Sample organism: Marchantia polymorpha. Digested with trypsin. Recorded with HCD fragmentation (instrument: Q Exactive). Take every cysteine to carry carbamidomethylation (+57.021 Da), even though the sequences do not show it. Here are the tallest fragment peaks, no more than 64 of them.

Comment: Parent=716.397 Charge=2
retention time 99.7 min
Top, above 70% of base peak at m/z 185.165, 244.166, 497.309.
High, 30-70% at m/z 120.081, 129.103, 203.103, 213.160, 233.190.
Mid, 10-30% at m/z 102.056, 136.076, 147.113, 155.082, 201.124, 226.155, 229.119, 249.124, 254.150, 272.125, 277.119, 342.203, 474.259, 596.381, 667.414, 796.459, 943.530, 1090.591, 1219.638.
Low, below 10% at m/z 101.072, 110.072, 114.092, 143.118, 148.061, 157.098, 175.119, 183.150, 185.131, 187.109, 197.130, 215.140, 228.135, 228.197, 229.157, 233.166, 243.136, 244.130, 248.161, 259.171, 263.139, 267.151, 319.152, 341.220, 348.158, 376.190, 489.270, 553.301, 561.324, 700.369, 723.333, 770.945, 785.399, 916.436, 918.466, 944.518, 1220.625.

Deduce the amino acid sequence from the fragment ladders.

The precursor is at m/z 716.397, its charge is 2+, and its neutral mass is 1430.779 Da.

y ions read from the C-terminal end; the starting point is water plus a proton (19.018):
y1 147.113: +128.095 = K
y2 244.166: +97.053 = P
y? 497.309: +253.143 = possibly P + R
y? 596.381: +99.072 = V
y? 667.414: +71.033 = A
y? 796.459: +129.045 = E
y? 943.530: +147.071 = F
y? 1090.591: +147.061 = F
y? 1219.638: +129.047 = E
Delta mass, final y ion to intact peptide (MH+): 212.15 = possibly L/I + V

Series: b; read from: N-terminus; start: a proton (1.007):
b2 213.160: +212.153 = possibly L/I + V
b3 342.203: +129.043 = E
b4 489.270: +147.067 = F

Result: <212.153>EFFEAV<253.143>PK, incomplete where a mass is shown.

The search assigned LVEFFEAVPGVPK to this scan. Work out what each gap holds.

212.153: LV, 212.152 by calculation
253.143: PGV, 253.143 by calculation
Its calculated mass is 1430.781 Da, and the precursor gives 1430.779.

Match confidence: very strong
What each peak is: 147.113: y(1) +K; 244.166: y(2) +P; 497.309: y(5) +PGV; 596.381: y(6) +V; 667.414: y(7) +A; 796.459: y(8) +E; 943.530: y(9) +F; 1090.591: y(10) +F; 1219.638: y(11) +E; 213.160: b(2) +LV; 342.203: b(3) +E; 489.270: b(4) +F; 129.103: y(1)-H2O; 226.155: y(2)-H2O; 185.165: a(2); 155.082: int. PG; 157.098: int. GV; 197.130: int. VP; 201.124: int. VE-CO; 229.119: int. VE; 249.124: int. EF-CO; 254.150: int. VPG; 277.119: int. EF; 348.158: int. FEA; 376.190: int. VEF; 102.056: Imm-E; 120.081: Imm-F